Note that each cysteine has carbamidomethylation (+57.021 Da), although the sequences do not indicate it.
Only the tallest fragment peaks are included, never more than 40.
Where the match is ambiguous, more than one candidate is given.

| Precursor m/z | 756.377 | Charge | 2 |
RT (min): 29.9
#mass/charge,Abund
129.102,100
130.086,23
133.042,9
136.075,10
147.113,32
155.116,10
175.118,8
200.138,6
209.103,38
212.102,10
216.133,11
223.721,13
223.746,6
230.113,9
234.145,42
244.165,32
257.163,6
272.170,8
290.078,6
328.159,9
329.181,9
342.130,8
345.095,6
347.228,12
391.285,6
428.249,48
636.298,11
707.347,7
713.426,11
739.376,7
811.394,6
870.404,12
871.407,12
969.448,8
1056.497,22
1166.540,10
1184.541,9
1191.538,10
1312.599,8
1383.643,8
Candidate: KAGAQSVYACELSK
Reliability: 0.99
Formula: C64H106N18O22S
Bond coverage: 11 of 13
Taxon: Mus musculus
Precursor neutral mass: 1510.739 Da
Assignments:
129.102	y1-H2O
130.086	y1-NH3
133.042	immonium C(cam)
136.075	immonium Y
147.113	y1
200.138	b2
216.133	y2-H2O
234.145	y2
257.163	b3
328.159	int. AGAQ
347.228	y3
636.298	y5
707.347	y6
870.404	y7
871.407	y7 13C
1056.497	y9
1166.540	y10-H2O
1184.541	y10
1312.599	y12
1383.643	y13

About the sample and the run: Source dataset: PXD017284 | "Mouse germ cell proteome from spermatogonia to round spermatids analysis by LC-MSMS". Sample origin: Mus musculus. Conditions of this sample: material: male germ cells; fraction: fraction 2. Digestion was done with trypsin. Fragmentation was carried out by HCD, with Q Exactive HF as the instrument.